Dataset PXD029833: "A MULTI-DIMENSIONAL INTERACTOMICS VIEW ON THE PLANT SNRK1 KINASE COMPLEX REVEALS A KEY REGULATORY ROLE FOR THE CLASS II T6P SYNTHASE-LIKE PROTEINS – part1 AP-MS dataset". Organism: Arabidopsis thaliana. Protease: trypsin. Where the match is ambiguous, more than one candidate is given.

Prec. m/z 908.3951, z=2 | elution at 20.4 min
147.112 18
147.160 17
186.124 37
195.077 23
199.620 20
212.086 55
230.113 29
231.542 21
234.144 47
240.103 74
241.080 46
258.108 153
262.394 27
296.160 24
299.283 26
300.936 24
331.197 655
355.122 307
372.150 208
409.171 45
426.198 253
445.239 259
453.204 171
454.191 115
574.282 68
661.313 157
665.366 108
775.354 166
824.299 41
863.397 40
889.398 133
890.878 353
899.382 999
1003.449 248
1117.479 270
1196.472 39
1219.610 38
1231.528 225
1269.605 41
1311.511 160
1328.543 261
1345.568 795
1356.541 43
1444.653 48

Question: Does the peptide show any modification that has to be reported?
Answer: No, none to report.

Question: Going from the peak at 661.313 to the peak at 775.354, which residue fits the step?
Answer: Taking the difference yields 114.041, in agreement with asparagine (N), residue mass 114.043.

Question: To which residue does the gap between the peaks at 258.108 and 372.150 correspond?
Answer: Measured gap 114.042 versus residue mass 114.043: a match to asparagine (N).

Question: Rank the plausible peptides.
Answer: QENVNNNNNNSENPSK (confidence 99%)

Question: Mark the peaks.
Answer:
y1 147.11
y2 234.14
y3 331.20
y4 445.24
y5 574.28
y6 661.31
y7 775.35
y8 889.40
y9 1003.45
y10 1117.48
y11 1231.53
y12 1345.57
b2 258.11
b3 372.15
y12-NH3 1328.54
b2-NH3 241.08
b3-NH3 355.12
b4-H2O 453.20
b4-NH3 454.19
a2 230.11
p-H2O(2+) 899.38